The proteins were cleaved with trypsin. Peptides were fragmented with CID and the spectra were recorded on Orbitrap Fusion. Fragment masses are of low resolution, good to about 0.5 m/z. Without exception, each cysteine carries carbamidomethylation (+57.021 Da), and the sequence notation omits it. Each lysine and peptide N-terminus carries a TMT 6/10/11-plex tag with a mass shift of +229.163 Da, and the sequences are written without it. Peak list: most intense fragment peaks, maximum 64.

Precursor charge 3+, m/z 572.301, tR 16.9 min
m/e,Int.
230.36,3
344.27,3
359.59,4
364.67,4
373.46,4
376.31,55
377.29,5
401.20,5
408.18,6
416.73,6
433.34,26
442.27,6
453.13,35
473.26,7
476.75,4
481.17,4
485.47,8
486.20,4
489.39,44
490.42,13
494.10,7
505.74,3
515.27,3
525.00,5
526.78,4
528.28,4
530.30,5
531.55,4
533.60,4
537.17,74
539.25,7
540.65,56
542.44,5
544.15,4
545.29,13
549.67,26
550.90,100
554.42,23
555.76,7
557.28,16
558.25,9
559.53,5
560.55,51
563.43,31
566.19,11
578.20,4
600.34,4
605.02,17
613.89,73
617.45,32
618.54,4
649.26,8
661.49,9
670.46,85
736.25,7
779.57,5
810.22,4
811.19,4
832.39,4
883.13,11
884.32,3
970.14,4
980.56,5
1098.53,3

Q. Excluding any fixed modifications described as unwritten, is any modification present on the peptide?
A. The answer is yes: oxidation on M3 and oxidation on M6.

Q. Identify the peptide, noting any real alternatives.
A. NSM[+15.9949]ASM[+15.9949]SQQLK
Probability: 99%
Could also be: n/a

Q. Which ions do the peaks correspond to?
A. b1 at 344.27, y1 at 376.31, y1 isotope at 377.29, y5 2+ at 416.73, b6-H2O 2+ at 433.34, b6 2+ at 442.27, b7-H2O 2+ at 476.75, y2 at 489.39, b8 2+ at 549.67, b9-H2O 2+ at 605.02, b9 2+ at 613.89, y3 at 617.45, y3 isotope at 618.54, b4 at 649.26, b10-H2O 2+ at 661.49, b10 2+ at 670.46, b8 at 1098.53